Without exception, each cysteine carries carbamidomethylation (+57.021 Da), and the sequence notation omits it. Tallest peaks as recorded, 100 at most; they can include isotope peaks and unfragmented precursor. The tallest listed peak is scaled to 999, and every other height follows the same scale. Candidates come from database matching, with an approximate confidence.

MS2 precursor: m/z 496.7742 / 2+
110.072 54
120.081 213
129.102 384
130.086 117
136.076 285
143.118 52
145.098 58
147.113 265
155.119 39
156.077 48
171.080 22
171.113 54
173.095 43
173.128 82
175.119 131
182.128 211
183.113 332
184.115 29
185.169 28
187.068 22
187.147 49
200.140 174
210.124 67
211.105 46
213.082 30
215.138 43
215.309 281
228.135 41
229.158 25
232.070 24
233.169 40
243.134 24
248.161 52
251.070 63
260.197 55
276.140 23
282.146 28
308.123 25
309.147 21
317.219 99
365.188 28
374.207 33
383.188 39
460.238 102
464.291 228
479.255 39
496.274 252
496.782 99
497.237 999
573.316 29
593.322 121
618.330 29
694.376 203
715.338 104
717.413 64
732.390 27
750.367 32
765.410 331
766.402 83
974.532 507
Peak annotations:
147.113: y1
260.197: y2
317.219: y3
464.291: y4
593.322: y5
694.376: y6
765.410: y7
228.135: b2
129.102: y1-H2O
130.086: y1-NH3
374.207: y7-H2O++
210.124: b2-H2O
211.105: b2-NH3
282.146: b3-NH3
383.188: b4-NH3
715.338: b7-H2O
200.140: a2
120.081: imm. F
Leading candidate: QVATEFGLK (prob. 99%)
Mods: none
Chemical formula: C45H73N11O14
Precursor mass error: +0.0 ppm
Explained intensity: 36%
Bond coverage: 7 of 8
Precursor neutral mass: 991.534 Da
Residues whose order the peaks leave open: Q1-V2

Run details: The sample was sourced from Bos taurus. Protein reduced, alkylated, trypsin digested (S-Trap/SDC), StageTip C18 cleanup; nanoLC (EASY-nLC 1200, PepMap C18 50 cm, 65 min gradient) on Q Exactive HF-X, DDA top-15 HCD, label-free. Sample conditions: material: primary hepatocytes; treatment: BCAA supplementation (33% extra valine, leucine, isoleucine); medium: serum-free medium mimicking early postpartum plasma with 1 mM fatty acids; time: 72 h. Digested with trypsin.